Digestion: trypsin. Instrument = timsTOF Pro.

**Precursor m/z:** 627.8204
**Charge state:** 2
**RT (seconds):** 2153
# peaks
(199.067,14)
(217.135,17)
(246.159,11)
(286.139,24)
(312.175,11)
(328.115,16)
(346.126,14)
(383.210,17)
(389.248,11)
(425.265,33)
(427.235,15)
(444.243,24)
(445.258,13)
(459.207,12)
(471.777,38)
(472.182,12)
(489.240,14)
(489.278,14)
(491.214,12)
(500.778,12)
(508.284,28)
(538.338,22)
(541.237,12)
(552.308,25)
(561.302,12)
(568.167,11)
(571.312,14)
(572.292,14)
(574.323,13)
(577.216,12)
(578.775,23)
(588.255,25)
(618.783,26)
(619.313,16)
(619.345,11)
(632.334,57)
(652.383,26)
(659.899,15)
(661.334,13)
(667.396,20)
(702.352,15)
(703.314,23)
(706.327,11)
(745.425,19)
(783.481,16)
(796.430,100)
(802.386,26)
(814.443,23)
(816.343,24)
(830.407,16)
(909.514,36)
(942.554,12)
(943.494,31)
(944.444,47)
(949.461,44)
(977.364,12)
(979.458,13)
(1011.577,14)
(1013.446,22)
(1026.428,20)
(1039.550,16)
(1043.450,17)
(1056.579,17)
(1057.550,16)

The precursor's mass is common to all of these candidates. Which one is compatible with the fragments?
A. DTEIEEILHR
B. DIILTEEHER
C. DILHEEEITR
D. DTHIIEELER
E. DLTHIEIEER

A, namely DTEIEEILHR.

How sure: secure, 99%
Ion assignments:
m/z 796.43: y6
m/z 909.51: y7
m/z 425.27: y3
m/z 588.26: b5
m/z 538.34: y4
m/z 667.40: y5
m/z 328.12: b3-H2O
m/z 619.31: precursor-NH3++
m/z 346.13: b3
m/z 561.30: y9-H2O++
m/z 459.21: b4
m/z 312.18: y2